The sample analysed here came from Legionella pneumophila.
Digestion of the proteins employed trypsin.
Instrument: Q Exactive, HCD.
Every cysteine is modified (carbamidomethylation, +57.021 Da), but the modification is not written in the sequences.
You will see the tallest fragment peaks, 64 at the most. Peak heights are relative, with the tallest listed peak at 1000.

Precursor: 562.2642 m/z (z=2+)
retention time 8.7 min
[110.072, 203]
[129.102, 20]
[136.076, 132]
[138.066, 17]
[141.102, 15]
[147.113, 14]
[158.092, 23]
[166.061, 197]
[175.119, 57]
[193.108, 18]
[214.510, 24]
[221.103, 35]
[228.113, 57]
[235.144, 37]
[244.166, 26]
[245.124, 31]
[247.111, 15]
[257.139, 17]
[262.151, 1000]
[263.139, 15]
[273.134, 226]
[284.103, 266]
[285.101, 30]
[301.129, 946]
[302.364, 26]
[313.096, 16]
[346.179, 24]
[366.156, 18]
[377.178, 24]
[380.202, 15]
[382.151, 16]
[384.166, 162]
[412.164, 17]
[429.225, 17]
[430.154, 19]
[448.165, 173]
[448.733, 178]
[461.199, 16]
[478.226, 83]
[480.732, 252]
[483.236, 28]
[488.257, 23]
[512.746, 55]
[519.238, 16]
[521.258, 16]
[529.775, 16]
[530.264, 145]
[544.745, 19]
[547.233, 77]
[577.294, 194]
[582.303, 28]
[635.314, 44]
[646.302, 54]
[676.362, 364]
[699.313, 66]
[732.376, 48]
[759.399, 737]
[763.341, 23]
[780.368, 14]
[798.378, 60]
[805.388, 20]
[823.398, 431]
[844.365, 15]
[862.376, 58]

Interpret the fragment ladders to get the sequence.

A precursor at m/z 562.2642 with charge 2+ means a neutral mass of 1122.514 Da.

y ions, from the C-terminus, starting at water plus a proton (19.018):
y1 175.119: +156.101 = R
y2 262.151: +87.032 = S
y3 377.178: +115.027 = D
y4 478.226: +101.048 = T
y5 577.294: +99.068 = V
y6 676.362: +99.068 = V
y7 823.398: +147.036 = M(+15.99)
Last y ion to whole peptide (MH+): 300.12 = a gap that could be H + Y, or N + W

b ions read from the N-terminal end; the starting point is a proton (1.007):
b2 301.129: +300.122 = a gap that could be H + Y, or N + W
b3 448.165: +147.036 = M(+15.99)
b4 547.233: +99.068 = V
b5 646.302: +99.069 = V
b7 862.376: +216.074 = a gap that could be D + T, or E + S
From: last b ion; to: whole peptide (MH+ - H2O); difference: 243.13 = a gap that could be D + K, or R + S

Putting the steps together: {300.122}M[+15.9949]VVTDSR. This is not a full sequence.

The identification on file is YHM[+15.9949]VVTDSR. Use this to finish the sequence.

YH accounts for the 300.122 gap (calc. 300.122).
Peptide mass: 1122.513 Da (calculated).

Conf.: firm
Annotation: y1 175.119, y2 262.151, y3 377.178, y4 478.226, y5 577.294, y6 676.362, y7 823.398, y8^2+ 480.732, b2 301.129, b3 448.165, b4 547.233, b5 646.302, b7 862.376, y1-NH3 158.092, y2-NH3 245.124, y4-NH3 461.199, y7-CH4SO 759.399, y7-H2O 805.388, y8-CH4SO^2+ 448.733, b3-CH4SO 384.166, b3-H2O 430.154, b4-CH4SO 483.236, b5-CH4SO 582.303, b7-CH4SO 798.378, b7-H2O 844.365, a2 273.134, a4 519.238, prec-CH4SO^2+ 530.264, int. M[+15.9949]V 247.111, int. HM[+15.9949] 285.101, int. M[+15.9949]VV 346.179, immonium H 110.072, immonium Y 136.076